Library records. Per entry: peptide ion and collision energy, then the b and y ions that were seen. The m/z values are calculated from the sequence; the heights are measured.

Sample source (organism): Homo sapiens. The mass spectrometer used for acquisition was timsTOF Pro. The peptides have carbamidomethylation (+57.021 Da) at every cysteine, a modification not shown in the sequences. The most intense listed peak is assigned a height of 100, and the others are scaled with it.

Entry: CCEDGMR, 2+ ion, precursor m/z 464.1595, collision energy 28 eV
363.181,100 <y3+>;
478.208,33 <y4+>;
565.138,43 <b4+>;
607.250,60 <y5+>;
767.281,47 <y6+>

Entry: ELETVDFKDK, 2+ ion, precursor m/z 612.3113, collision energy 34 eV
390.235,68 <y3+>;
537.303,100 <y4+>;
652.330,83 <y5+>;
751.398,83 <y6+>;
852.446,68 <y7+>;
981.489,15 <y8+>;
1077.510,43 <b9+>

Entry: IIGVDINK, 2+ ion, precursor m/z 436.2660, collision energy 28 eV
227.175,14 <b2+>;
261.156,14 <y2+>;
374.240,17 <y3+>;
383.265,8 <b4+>;
489.267,9 <y4+>;
498.292,6 <b5+>;
588.335,17 <y5+>;
645.357,100 <y6+>;
758.441,39 <y7+>

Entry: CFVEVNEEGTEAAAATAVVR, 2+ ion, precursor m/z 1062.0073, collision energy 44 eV
308.106,53 <b2+>;
407.175,100 <b3+>;
536.217,87 <b4+>;
635.286,41 <b5+>;
687.415,25 <y7+>;
749.329,57 <b6+>;
758.452,74 <y8+>;
829.489,31 <y9+>;
878.371,36 <b7+>;
1116.601,38 <y12+>;
1245.643,74 <y13+>;
1374.686,25 <y14+>;
1507.637,54 <b14+>

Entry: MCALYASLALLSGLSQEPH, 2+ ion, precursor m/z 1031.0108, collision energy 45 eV
292.078,80 <b2+>;
363.116,19 <b3+>;
476.200,45 <b4+>;
597.263,88 <y5+>;
710.300,56 <b6+>;
767.368,100 <y7+>;
797.332,57 <b7+>;
854.400,54 <y8+>;
967.484,30 <y9+>;
981.453,45 <b9+>;
1080.568,37 <y10+>;
1151.605,63 <y11+>;
1264.690,52 <y12+>

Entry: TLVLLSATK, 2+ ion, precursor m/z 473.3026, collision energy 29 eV
215.139,9 <b2+>;
248.160,17 <y2+>;
314.207,19 <b3+>;
319.198,14 <y3+>;
406.230,35 <y4+>;
427.292,11 <b4+>;
519.314,47 <y5+>;
540.376,8 <b5+>;
632.398,100 <y6+>;
731.466,99 <y7+>;
844.550,18 <y8+>

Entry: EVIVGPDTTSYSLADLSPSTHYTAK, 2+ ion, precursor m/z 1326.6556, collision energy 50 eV
441.271,42 <b4+>;
595.345,42 <b6+>;
904.452,55 <y8+>;
999.499,69 <b10+>;
1104.568,39 <y10+>;
1249.595,100 <b12+>;
1290.632,41 <y12+>